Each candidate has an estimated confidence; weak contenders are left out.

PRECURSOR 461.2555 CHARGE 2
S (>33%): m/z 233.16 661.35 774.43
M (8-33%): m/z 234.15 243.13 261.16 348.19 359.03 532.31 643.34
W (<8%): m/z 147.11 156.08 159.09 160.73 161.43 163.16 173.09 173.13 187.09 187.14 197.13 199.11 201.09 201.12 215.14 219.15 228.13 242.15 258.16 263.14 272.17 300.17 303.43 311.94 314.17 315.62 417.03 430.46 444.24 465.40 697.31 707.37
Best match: FLEALNSK
Est. probability: 0.99
Mods: none
Calculated monoisotopic mass: 920.4967 Da
Mass error: -0.3 ppm
Intensity explained: 74%
Cleavages seen: 6 of 7
From protein: Unconventional myosin-Id (MYO1D, O94832)
Location: 471-478
Peptide ends: one end was not made by the enzyme
Residues the ladder does not order: A4-L5
Explained peaks: 147.11 [y1+], 173.09 [EA-CO internal], 201.09 [EA internal], 215.14 [LE-CO internal], 228.13 [LN internal], 233.16 [a2+], 234.15 [y2+], 243.13 [LE internal], 261.16 [b2+], 314.17 [LEA internal], 348.19 [y3+], 532.31 [y5+], 643.34 [y6-H2O+], 661.35 [y6+], 774.43 [y7+]

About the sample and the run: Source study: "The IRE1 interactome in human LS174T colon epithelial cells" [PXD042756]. The sample was sourced from Homo sapiens. Affinity purification mass spectrometry in LS174T colon epithelial cells compared interaction partners of FLAG-tagged IRE1beta and IRE1alpha against empty-vector control cells. Transgene expression was induced with doxycycline, with three pulldown repeats per condition. Experimental condition: strain: LS174T; material: colon epithelial cell line. Protein digestion was performed with trypsin. Tandem mass spectra were obtained on Q Exactive. Note that fragments of known charge are reported as if singly charged.